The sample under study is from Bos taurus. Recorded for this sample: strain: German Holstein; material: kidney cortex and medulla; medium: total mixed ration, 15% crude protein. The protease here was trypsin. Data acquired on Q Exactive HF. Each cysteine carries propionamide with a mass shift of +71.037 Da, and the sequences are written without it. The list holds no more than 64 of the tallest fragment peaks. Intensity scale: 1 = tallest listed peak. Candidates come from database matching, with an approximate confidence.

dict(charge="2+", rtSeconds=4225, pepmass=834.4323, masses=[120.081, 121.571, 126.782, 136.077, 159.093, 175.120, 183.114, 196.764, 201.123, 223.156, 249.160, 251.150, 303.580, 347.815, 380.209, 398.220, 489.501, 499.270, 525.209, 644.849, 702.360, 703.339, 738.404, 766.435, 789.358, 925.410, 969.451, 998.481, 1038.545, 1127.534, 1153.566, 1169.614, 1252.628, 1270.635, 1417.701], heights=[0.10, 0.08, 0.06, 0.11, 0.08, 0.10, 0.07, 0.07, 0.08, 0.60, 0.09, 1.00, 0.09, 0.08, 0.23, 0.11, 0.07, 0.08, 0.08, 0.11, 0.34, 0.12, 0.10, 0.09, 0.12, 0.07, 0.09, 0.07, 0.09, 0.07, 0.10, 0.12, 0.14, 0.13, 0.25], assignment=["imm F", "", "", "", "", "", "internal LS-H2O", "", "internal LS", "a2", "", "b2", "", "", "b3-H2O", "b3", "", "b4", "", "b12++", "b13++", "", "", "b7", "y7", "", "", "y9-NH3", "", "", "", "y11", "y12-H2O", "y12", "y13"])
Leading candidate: HLFTGPILSGHQDVF, probability 99%
Precursor mass error: +2.0 ppm
Share of listed intensity explained: 70%
Cleavages seen: 7 of 14
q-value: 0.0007
Species: Bos taurus
Peptide ends: one end was not made by the enzyme
Stretches of unproven order: H1-L2, G5-I7, S9-Q12, V14-F15